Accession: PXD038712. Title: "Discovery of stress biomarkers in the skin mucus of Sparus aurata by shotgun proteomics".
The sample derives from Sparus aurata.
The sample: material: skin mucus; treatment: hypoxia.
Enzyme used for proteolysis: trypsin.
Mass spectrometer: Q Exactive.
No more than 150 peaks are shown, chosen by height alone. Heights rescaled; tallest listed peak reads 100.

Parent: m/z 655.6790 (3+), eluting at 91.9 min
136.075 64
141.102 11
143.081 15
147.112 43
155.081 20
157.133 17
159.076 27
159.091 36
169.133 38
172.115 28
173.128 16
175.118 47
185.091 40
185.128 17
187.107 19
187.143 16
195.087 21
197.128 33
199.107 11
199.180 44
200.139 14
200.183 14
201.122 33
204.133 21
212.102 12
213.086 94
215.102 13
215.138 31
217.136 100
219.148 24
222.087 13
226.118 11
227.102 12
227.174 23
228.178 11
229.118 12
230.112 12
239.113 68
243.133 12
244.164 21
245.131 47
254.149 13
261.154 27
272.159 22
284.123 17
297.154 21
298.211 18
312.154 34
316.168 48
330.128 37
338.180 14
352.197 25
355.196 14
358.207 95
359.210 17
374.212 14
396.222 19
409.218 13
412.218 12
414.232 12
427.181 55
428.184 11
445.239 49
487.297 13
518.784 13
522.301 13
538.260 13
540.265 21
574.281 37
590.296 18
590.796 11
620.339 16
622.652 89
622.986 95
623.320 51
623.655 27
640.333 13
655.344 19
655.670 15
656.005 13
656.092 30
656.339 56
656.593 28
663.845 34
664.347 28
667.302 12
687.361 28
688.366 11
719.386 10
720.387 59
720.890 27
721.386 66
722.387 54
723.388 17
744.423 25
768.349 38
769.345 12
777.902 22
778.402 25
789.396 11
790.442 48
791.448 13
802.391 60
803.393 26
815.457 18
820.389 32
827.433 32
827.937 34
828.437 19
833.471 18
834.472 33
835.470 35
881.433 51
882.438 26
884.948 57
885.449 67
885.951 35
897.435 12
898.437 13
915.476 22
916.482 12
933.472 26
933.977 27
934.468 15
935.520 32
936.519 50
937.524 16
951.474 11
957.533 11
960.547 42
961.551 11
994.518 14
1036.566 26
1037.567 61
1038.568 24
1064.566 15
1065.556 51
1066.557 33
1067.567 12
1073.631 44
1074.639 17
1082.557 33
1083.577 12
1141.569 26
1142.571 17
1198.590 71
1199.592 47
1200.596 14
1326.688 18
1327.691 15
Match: VPDVDIKGPEIDIESPGGK
Assignment confidence: 0.99
Not ruled out: none
Theoretical neutral mass: 1964.0102 Da; Bonds covered: 17 of 18; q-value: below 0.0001; Source protein: AHNAK nucleoprotein (AHNAK, A0A671VWS5); Residues the ladder does not order: P9-E10
Peak assignments:
m/z 147.11: y1
m/z 169.13: a2
m/z 187.11: y2-NH3
m/z 197.13: b2
m/z 204.13: y2
m/z 212.10: int. PGG
m/z 261.15: y3
m/z 284.12: int. GPE
m/z 312.15: b3
m/z 330.13: int. DVD
m/z 358.21: y4
m/z 359.21: y4 iso1
m/z 412.22: int. KGPE
m/z 414.23: int. DIKG
m/z 427.18: int. PDVD
m/z 428.18: int. PDVD iso1
m/z 445.24: y5
m/z 540.27: int. PDVDI
m/z 574.28: y6
m/z 622.65: y18+++
m/z 622.99: y18+++ iso1
m/z 623.32: y18+++ iso2
m/z 623.66: y18+++ iso3
m/z 655.67: precursor+++
m/z 656.01: precursor+++ iso1
m/z 663.85: y13++
m/z 664.35: y13++ iso1
m/z 687.36: y7
m/z 688.37: y7 iso1
m/z 720.39: y14++
m/z 720.89: y14++ iso1
m/z 777.90: y15++
m/z 778.40: y15++ iso1
m/z 802.39: y8
m/z 803.39: y8 iso1
m/z 827.43: y16++
m/z 827.94: y16++ iso1
m/z 828.44: y16++ iso2
m/z 884.95: y17++
m/z 885.45: y17++ iso1
m/z 885.95: y17++ iso2
m/z 915.48: y9
m/z 916.48: y9 iso1
m/z 933.47: y18++
m/z 933.98: y18++ iso1
m/z 1141.57: y11
m/z 1142.57: y11 iso1
m/z 1198.59: y12
m/z 1199.59: y12 iso1
m/z 1200.60: y12 iso2
m/z 1326.69: y13
m/z 1327.69: y13 iso1